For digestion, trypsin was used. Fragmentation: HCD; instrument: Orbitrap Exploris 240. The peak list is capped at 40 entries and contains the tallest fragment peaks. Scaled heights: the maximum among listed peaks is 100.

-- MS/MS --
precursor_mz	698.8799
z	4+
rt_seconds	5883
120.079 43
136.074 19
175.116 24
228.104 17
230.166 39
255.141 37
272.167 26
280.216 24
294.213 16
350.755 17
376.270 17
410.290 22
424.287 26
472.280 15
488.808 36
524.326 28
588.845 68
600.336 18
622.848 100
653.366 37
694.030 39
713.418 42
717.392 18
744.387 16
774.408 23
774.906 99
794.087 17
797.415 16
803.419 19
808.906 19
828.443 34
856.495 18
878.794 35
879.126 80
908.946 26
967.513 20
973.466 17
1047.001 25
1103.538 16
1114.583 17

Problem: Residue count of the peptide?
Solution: It contains 19 residues.

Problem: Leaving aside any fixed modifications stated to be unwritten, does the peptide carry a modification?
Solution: Yes, as follows: a TMT 6/10/11-plex tag on the N-terminus and a TMT 6/10/11-plex tag on K1.

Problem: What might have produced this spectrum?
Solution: {"[+229.1629]-K[+229.1629]LFEAEEQDLFRDIQSLPR": 0.99}

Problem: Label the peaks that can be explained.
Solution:
y_1 +R 175.116
y_2 +P 272.167
y_4 +SL 472.280
y_5 +Q 600.336
y_6 +I 713.418
y_7 +D 828.443
y_10(2+) +LFR 622.848
y_12(2+) +QD 744.387
y_13(2+) +E 808.906
y_15(2+) +AE 908.946
y_16(2+) +E 973.466
y_17(2+) +F 1047.001
y_18(2+) +L 1103.538
b_1(2+) +[+229.1629]-K[+229.1629] 294.213
b_2(2+) +L 350.755
b_3(2+) +F 424.287
b_4(2+) +E 488.808
b_5(2+) +A 524.326
b_6(2+) +E 588.845
b_7(2+) +E 653.366
b_8(2+) +Q 717.392
b_9(2+) +D 774.906
b_13(3+) 694.030
b_15(3+) +IQ 774.408
b_16(3+) +S 803.419
y_2-17 255.141
y_8-17 967.513
y_9-17 1114.583
immonium F 120.079
whole tag 230.166

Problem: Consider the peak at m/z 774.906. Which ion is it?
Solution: mz=774.906; ion=b_9(2+); description=the first 9 residues (KLFEAEEQD), charge 2+

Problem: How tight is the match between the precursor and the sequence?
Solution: Since the calculated m/z is 698.8891, the error works out to -13.2 ppm.

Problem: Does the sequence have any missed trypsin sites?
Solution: The number of missed sites is 2: after K1 and R12.

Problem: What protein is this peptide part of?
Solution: EH domain-containing protein 3 (Ehd3, Q9QXY6), residues 269 to 287.